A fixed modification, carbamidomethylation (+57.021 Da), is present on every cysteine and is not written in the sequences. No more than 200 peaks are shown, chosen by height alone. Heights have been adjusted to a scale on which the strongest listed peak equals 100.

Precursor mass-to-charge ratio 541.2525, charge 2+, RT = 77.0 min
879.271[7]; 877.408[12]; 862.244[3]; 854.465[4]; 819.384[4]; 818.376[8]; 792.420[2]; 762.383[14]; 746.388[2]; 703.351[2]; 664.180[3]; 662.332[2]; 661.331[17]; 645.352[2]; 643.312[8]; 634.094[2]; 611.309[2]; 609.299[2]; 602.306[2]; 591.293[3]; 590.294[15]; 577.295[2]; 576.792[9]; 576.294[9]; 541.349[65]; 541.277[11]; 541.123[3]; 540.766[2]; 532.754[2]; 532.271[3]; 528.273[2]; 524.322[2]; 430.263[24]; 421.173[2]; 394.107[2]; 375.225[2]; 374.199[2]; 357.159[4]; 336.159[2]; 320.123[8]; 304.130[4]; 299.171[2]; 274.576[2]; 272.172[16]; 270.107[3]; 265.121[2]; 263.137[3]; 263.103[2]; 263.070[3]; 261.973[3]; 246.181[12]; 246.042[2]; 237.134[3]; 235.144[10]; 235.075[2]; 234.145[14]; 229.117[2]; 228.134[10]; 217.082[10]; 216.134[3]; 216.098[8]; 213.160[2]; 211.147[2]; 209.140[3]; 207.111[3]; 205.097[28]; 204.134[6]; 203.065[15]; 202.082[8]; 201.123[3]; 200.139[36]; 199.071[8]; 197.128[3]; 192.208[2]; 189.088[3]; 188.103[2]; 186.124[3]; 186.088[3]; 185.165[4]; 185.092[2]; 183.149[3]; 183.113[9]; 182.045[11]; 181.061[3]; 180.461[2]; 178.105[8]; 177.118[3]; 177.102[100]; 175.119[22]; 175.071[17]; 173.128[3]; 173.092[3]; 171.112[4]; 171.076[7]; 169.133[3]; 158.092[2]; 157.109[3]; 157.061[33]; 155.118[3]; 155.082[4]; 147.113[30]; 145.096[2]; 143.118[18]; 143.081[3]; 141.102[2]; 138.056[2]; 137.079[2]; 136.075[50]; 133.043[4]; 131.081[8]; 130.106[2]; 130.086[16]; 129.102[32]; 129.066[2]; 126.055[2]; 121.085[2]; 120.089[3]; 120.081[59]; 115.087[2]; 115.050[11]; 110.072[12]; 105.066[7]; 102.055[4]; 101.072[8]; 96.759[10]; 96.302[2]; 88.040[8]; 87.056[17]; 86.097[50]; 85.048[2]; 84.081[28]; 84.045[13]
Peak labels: 147.113 (y1 +K), 234.145 (y2 +S), 430.263 (y4 +PV), 590.294 (y5 +C), 661.331 (y6 +A), 762.383 (y7 +T), 877.408 (y8 +D), 205.097 (b2 +GF), 320.123 (b3 +D), 421.173 (b4 +T), 129.102 (y1-H2O), 130.086 (y1-NH3), 216.134 (y2-H2O), 643.312 (y6-H2O), 177.102 (a2), 357.159 (internal CPV), 84.081 (immonium K-NH3), 88.040 (immonium D), 120.081 (immonium F), 133.043 (immonium C(cam)), 121.085 (immonium F M+1), 130.106 (y1-H2O M+1), 178.105 (a2 M+1), 591.293 (y5 M+1), 662.332 (y6 M+1)
Best hit: GFDTACPVSK - near certain, 99%
Molecular formula: C46H72N12O16S; Mass error: -0.5 ppm; Share of listed intensity explained: 38%; Bonds covered: 7 of 9; Order taken from the database: G1-F2, P7-V8

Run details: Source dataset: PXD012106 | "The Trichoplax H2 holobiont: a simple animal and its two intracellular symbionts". Species: Trichoplax sp. H2. The sample: material: whole animals. Digestion of the proteins employed trypsin. The peptide ions were fragmented by HCD; the mass spectrometer was Q Exactive.